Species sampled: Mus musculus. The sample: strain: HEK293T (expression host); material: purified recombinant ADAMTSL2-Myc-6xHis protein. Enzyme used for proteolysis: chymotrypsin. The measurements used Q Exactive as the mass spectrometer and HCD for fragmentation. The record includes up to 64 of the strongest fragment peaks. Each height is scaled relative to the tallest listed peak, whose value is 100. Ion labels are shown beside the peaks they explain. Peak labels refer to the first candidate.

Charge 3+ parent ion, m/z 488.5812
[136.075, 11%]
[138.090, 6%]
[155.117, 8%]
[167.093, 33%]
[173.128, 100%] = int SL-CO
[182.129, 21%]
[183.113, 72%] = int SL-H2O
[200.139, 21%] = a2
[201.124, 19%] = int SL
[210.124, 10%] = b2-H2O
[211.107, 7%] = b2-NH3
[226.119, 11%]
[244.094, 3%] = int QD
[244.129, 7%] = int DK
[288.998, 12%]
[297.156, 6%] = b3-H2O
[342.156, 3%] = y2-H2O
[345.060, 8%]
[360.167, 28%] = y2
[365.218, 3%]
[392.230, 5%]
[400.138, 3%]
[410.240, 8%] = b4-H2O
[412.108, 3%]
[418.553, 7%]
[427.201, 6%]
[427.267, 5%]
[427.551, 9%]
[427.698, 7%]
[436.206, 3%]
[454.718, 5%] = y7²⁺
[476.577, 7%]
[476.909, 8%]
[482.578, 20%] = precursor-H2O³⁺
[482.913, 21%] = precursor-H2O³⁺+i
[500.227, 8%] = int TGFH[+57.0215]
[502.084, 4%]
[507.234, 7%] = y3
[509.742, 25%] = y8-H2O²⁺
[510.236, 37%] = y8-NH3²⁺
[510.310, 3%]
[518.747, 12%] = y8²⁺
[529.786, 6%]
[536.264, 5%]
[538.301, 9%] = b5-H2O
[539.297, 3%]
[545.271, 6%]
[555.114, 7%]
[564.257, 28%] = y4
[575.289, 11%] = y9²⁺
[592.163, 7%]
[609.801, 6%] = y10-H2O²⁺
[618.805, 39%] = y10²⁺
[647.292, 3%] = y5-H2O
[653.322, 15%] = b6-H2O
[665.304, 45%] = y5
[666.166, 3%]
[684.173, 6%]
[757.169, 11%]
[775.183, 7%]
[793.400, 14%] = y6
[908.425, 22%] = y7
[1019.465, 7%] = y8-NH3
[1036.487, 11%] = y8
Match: QVSLQDKTGFH[+57.0215]F - 75%; alternatively another sequence or form - 25%
Measured neutral mass: 1462.722 Da